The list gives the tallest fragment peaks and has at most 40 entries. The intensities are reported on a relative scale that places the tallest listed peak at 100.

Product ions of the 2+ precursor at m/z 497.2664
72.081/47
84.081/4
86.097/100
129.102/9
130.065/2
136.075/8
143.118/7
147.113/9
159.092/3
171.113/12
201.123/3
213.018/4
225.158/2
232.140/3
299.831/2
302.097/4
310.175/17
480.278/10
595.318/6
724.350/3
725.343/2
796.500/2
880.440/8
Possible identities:
* LGVEDGLYK (prob. 0.99)
Molecular formula: C45H72N10O15 | Bonds covered: 6 of 8 | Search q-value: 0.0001 | Observed mass: 992.518 Da
Interpreted peaks: 147.113: y(1), 310.175: y(2), 480.278: y(4), 724.350: y(6), 880.440: y(8), 171.113: b(2), 129.102: y(1)-18, 143.118: a(2), 302.097: int. EDG, 72.081: Imm-V, 84.081: Imm-K-17, 86.097: Imm-L/I, 136.075: Imm-Y

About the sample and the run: The sample derives from Microbacterium sp. LEw-1055. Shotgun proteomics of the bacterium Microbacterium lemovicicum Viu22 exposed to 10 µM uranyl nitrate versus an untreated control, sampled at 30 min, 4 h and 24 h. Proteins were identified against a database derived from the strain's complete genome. Sample conditions: strain: Viu22. Proteins were cut into peptides with trypsin. Data acquired on Q Exactive HF.